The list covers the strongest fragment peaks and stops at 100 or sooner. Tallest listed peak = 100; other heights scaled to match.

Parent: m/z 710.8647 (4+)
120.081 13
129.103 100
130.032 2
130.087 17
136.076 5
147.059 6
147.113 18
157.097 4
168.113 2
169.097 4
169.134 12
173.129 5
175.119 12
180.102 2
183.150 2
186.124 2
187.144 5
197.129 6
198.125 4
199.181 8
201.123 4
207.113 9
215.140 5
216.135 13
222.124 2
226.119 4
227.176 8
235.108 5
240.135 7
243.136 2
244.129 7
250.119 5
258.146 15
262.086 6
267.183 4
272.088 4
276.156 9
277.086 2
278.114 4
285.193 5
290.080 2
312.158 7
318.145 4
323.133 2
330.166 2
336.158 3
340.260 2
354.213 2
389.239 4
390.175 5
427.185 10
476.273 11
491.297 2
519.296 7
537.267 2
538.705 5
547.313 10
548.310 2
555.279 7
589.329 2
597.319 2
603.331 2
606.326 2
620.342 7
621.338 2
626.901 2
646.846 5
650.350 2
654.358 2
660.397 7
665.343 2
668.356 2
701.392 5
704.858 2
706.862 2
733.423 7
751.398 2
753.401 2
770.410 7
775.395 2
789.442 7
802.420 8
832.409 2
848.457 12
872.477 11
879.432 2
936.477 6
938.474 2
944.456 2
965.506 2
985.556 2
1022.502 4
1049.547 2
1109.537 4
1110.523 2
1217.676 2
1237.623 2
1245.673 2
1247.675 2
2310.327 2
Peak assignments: 147.113 y1, 276.156 y2, 389.239 y3, 476.273 y4, 547.313 y5, 660.397 y6, 789.442 y7, 936.477 y8, 1049.547 y9, 589.329 y10^2, 646.846 y11^2, 802.420 y14^2, 186.124 b2, 285.193 b3, 519.296 b5, 620.342 b6, 733.423 b7, 848.457 b8, 1022.502 b9, 1109.537 b10, 555.279 b10^2, 1237.623 b11, 832.409 b15^2, 129.103 y1-H2O, 130.087 y1-NH3, 258.146 y2-H2O, 872.477 y8-CH4SO, 985.556 y9-CH4SO, 168.113 b2-H2O, 169.097 b2-NH3, 267.183 b3-H2O, 354.213 b4-H2O, 491.297 a5, 226.119 internal-GVS-H2O, 244.129 internal-GVS, 312.158 internal-PVD, 318.145 internal-SFT-H2O, 330.166 internal-TID, 336.158 internal-SFT, 427.185 internal-PVDD, 120.081 Imm-F
Candidate: KGVSFTIDC[Propionamide]SKPVDDKIM[Oxidation]EIASLEK
Probability: 0.90
Not ruled out: none in contention
Calculated monoisotopic mass: 2839.4347 Da
Precursor error: -1.8 ppm
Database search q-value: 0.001
Observed mass: 2839.430 Da
Residues the ladder does not order: K1-G2, S4-F5, P12-D14

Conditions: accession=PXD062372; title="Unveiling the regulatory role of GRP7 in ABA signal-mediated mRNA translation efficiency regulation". The sample analysed here came from Arabidopsis thaliana. Sample conditions: material: seedlings, 3 days old; strain: Col-0; genotype: pACTIN2::FLAG-eL18y transgenic; extract: anti-FLAG immunoprecipitate; method: in-gel digest, nanoLC-MS/MS Q Exactive. Cleavage enzyme: trypsin. MS/MS fragmentation: HCD.